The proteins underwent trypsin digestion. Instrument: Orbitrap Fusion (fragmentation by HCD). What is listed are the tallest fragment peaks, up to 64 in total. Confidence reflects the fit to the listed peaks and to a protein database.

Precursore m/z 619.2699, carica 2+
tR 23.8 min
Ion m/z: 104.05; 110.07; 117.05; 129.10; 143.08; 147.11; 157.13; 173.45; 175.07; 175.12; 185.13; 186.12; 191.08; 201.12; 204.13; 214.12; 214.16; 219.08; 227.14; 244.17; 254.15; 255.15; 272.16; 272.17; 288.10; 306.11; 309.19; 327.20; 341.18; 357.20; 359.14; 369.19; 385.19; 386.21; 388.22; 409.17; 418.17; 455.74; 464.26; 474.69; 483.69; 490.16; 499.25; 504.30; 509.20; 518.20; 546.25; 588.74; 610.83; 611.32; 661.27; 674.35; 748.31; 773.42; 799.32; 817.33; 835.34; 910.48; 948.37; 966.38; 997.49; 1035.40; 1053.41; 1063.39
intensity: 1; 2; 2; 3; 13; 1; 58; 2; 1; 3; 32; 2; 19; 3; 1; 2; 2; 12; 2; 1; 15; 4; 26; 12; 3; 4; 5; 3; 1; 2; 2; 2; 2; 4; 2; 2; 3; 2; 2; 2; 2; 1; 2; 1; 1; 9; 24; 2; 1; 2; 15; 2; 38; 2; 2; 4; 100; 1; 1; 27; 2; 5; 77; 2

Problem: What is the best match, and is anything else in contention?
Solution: ALSMSSDC(cam)NPR
Confidence in the match: 0.99
Other possibilities: -

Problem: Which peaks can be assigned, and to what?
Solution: 835.34 [y(7)], 1053.41 [y(9)], 157.13 [a(2)], 748.31 [y(6)], 185.13 [b(2)], 272.16 [b(3)], 546.25 [y(4)], 191.08 [int SM-28], 254.15 [b(3)-18], 661.27 [y(5)], 219.08 [int SM], 272.17 [y(2)], 518.20 [y(9)-18(2+)], 1035.40 [y(9)-18], 817.33 [y(7)-18], 386.21 [y(3)], 306.11 [int SMS], 255.15 [y(2)-17], 418.17 [y(7)(2+)], 201.12 [int LS], 175.12 [y(1)], 288.10 [int SMS-18], 409.17 [y(7)-18(2+)], 385.19 [b(4)-18], 483.69 [y(8)(2+)], 369.19 [y(3)-17], 474.69 [y(8)-18(2+)], 104.05 [immonium M], 244.17 [a(3)], 175.07 [int SS]